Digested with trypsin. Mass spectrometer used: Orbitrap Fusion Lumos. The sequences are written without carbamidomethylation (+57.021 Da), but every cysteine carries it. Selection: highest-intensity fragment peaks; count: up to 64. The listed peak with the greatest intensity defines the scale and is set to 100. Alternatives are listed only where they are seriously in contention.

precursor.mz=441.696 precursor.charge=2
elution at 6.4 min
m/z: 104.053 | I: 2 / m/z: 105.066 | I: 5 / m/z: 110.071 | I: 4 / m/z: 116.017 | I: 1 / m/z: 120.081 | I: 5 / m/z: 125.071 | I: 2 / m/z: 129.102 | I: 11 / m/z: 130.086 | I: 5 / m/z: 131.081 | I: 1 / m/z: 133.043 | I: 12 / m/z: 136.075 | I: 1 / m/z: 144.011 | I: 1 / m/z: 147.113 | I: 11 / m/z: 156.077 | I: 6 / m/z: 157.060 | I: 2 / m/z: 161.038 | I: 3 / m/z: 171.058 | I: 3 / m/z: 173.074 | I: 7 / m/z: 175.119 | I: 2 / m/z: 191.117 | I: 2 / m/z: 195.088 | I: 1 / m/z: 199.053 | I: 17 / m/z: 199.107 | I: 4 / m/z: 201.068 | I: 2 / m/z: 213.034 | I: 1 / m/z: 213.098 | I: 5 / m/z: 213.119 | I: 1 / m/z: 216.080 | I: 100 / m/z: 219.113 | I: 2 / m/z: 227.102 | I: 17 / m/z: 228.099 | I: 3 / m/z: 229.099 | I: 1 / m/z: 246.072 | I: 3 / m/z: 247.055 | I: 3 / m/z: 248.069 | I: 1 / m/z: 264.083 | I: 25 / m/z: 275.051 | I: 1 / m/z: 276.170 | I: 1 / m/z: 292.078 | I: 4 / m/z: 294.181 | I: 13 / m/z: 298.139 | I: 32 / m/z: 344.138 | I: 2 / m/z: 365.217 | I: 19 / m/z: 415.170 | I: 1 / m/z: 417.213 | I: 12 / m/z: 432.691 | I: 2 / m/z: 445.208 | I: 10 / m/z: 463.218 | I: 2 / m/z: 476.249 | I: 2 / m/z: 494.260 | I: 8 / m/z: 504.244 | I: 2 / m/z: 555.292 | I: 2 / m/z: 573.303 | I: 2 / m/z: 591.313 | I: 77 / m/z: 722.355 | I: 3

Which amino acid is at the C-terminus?
That is lysine (K).

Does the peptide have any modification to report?
No modification to report.

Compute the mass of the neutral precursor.
881.377 Da; that is (m/z − 1.00728) times 2.

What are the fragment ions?
104.05 is imm(M), 120.08 is imm(F), 129.10 is y1-H2O+, 130.09 is y1-NH3+, 133.04 is a1+, 147.11 is y1+, 191.12 is internal-AF-CO, 199.11 is internal-PE-CO, 219.11 is internal-AF, 227.10 is internal-PE, 229.10 is internal-MP, 264.08 is a2+, 276.17 is y2-H2O+, 292.08 is b2+, 294.18 is y2+, 298.14 is internal-PEA, 365.22 is y3+, 432.69 is parent-H2O++, 445.21 is internal-PEAF, 476.25 is y4-H2O+, 494.26 is y4+, 573.30 is y5-H2O+, 591.31 is y5+, 722.36 is y6+

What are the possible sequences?
- CMPEAFK [99%]

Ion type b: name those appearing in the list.
b2.

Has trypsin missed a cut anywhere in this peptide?
It has none.

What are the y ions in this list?
y1, y2, y3, y4, y5 and y6.